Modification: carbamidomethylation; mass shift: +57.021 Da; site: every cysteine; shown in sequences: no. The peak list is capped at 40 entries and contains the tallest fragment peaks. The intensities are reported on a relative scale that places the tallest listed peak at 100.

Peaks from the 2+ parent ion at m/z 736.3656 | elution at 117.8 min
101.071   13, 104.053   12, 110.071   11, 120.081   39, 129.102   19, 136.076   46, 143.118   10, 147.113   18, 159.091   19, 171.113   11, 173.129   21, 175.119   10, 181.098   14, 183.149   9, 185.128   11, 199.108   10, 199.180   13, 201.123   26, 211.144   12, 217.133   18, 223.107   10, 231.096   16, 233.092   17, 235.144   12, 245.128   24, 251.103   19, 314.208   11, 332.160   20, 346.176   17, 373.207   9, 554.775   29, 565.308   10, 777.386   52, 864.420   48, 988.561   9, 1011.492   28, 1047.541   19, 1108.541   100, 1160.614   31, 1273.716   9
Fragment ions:
175.119	y1 +R
565.308	y5
777.386	y7 +PD
864.420	y8 +S
1011.492	y9 +F
1108.541	y10 +P
554.775	y10^2
251.103	b2 +YS
332.160	y6-NH3^2
233.092	b2-H2O
346.176	b3-H2O
223.107	a2
173.129	int(SL-CO)
183.149	int(LP-CO)
201.123	int(SL)
211.144	int(LP)
217.133	int(PF-CO)
245.128	int(PF)
120.081	F immonium
136.076	Y immonium
Plausible peptides:
* YSLPFSPDVFSGR	confident
Modified residues: none; Chemical formula: C69H98N16O20; Monoisotopic mass: 1470.7143 Da; Precursor mass error: +1.6 ppm; Explained intensity: 67%; Neutral mass: 1470.717 Da; Stretches of unproven order: Y1-S2, P7-D8, V9-G12

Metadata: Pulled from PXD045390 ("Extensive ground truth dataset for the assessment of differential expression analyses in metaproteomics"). Protein digestion was performed with trypsin. Mass spectrometer Orbitrap Exploris 480, fragmentation HCD.